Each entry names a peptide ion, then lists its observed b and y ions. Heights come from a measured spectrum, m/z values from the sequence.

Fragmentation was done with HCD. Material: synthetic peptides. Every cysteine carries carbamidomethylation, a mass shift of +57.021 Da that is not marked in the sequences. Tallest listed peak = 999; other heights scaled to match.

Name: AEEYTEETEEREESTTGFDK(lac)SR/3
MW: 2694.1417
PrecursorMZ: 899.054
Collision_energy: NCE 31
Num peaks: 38
175.119 113 y1
201.087 999 b2
262.151 47 y2
330.130 525 b3
362.685 16 y5++
441.719 4 y7++
462.267 240 y3
492.243 9 y8++
493.193 62 b4
535.759 12 y9++
577.294 99 y4
594.241 62 b5
723.283 11 b6
724.362 82 y5
742.852 86 y12++
748.805 7 b12++
781.384 295 y6
807.374 184 y13++
852.326 11 b7
871.895 91 y14++
882.432 122 y7
922.419 301 y15++
953.373 20 b8
983.479 40 y8
986.401 10 b17++
986.940 350 y16++
1051.461 390 y17++
1070.511 114 y9
1101.985 706 y18++
1183.517 477 y19++
1199.554 40 y10
1248.038 399 y20++
1312.560 9 y21++
1328.596 24 y11
1367.560 2 b11
1496.602 6 b12
1625.645 3 b13
1813.725 3 b15

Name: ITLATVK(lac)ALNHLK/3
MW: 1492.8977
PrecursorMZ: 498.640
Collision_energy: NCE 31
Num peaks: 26
147.113 303 y1
215.139 999 b2
260.197 207 y2
328.223 32 b3
348.214 34 y6++
397.256 185 y3
399.260 35 b4
400.250 11 b7++
448.272 195 y7++
497.806 179 y8++
500.308 19 b5
511.299 275 y4
548.330 281 y9++
583.848 515 y10++
599.376 32 b6
624.383 238 y5
640.390 289 y11++
690.914 227 y12++
695.420 837 y6
870.529 4 b8
895.536 720 y7
994.604 263 y8
1095.652 304 y9
1097.656 37 b10
1166.689 251 y10
1234.715 8 b11

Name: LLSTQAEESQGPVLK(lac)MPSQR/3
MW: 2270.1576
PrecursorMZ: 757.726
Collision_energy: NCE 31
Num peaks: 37
175.119 154 y1
227.175 199 b2
244.135 101 y4++
303.178 42 y2
309.655 36 y5++
314.207 198 b3
390.210 48 y3
409.713 32 y6++
415.255 15 b4
466.255 89 y7++
487.262 999 y4
543.314 60 b5
564.316 124 y9++
592.826 43 y10++
614.351 45 b6
618.303 793 y5
743.393 78 b7
764.893 6 y13++
818.419 516 y6
829.414 9 y14++
872.436 40 b8
892.959 9 b16++
931.503 463 y7
941.485 35 b17++
959.468 44 b9
979.486 31 y17++
1030.571 92 y8
1049.030 11 b19++
1079.544 5 y19++
1087.527 47 b10
1127.624 101 y9
1144.548 137 b11
1184.646 153 y10
1312.704 7 y11
1340.669 18 b13
1399.736 1 y12
1653.869 7 b15

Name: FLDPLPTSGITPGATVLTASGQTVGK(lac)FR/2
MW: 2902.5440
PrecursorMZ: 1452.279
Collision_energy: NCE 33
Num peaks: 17
175.119 194 y1
322.187 87 y2
376.187 201 b3
473.239 164 b4
579.325 160 y4
586.324 133 b5
779.441 90 y6
907.500 107 y7
964.521 156 y8
1051.553 256 y9
1122.590 197 y10
1223.638 229 y11
1336.722 379 y12
1435.790 107 y13
1536.838 248 y14
1761.949 999 y17
1862.997 300 y18

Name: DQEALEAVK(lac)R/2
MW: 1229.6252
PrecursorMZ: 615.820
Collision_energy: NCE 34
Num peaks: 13
175.119 669 y1
244.093 776 b2
373.135 392 b3
375.235 207 y2
444.173 190 b4
474.303 193 y3
494.277 23 y8++
545.341 602 y4
557.257 37 b5
674.383 999 y5
787.467 891 y6
858.504 904 y7
987.547 988 y8

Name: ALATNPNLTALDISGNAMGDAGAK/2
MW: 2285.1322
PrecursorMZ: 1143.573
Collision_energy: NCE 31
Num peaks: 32
147.113 312 y1
185.128 719 b2
218.150 141 y2
256.166 392 b3
275.171 301 y3
346.208 388 y4
357.213 309 b4
461.235 145 y5
471.256 419 b5
518.257 553 y6
546.261 18 y12++
649.297 382 y7
682.352 105 b7
720.334 391 y8
795.436 218 b8
834.377 54 y9
891.399 528 y10
896.484 65 b9
908.449 719 y19++
967.521 73 b10
978.431 999 y11
1051.513 23 y22++
1080.605 16 b11
1091.515 461 y12
1206.542 859 y13
1319.626 658 y14
1390.663 715 y15
1395.748 7 b14
1491.711 717 y16
1604.795 151 y17
1815.891 522 y19
1929.933 16 y20

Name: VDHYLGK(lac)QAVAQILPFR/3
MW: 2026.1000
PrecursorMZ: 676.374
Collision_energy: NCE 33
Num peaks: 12
175.119 819 y1
210.124 131 y3++
419.240 419 y3
443.227 190 b7++
507.256 161 b8++
532.324 446 y4
628.309 263 b5
645.408 309 y5
773.467 283 y6
844.504 768 y7
885.446 999 b7
943.572 201 y8